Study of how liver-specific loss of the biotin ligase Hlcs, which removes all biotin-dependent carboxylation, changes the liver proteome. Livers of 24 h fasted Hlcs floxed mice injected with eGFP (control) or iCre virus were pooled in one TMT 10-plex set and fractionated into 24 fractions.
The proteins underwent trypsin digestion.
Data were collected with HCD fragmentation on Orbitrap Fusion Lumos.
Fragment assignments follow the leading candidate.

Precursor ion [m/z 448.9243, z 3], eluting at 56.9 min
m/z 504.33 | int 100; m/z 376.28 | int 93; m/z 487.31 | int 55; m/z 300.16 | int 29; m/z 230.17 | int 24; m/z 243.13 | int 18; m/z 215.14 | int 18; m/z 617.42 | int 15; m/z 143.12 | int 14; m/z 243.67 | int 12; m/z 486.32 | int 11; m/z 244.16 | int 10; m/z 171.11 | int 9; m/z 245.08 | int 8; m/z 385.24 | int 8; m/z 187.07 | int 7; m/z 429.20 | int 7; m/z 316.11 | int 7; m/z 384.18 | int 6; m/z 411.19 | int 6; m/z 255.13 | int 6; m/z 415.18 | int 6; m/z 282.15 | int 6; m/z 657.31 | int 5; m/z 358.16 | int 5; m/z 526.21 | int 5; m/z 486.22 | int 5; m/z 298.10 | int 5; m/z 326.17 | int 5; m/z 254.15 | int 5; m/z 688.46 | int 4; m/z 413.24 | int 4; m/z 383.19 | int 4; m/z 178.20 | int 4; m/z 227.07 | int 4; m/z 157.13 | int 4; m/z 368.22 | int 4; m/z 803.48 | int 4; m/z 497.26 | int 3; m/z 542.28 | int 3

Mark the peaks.
y1+ (376.28); y2+ (504.33); y3+ (617.42); y4+ (688.46); y5+ (803.48); y8+++ (368.22); b2+ (243.13); b3+ (300.16); b4+ (413.24); b5+ (542.28); b6+ (657.31); y2-H2O+ (486.32); y2-NH3+ (487.31); y2-NH3++ (244.16); b3-H2O+ (282.15); a2+ (215.14); a4+ (385.24); internal GL-CO (143.12); internal GL (171.11); internal EG (187.07); internal ED-H2O (227.07); internal ED (245.08); internal EDA-H2O (298.10); internal EDA (316.11); internal LED (358.16); internal GLED (415.18); internal EGLE (429.20); whole tag (230.17)

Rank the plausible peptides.
#1 LEGLEDALQK[TMT6plex] 99%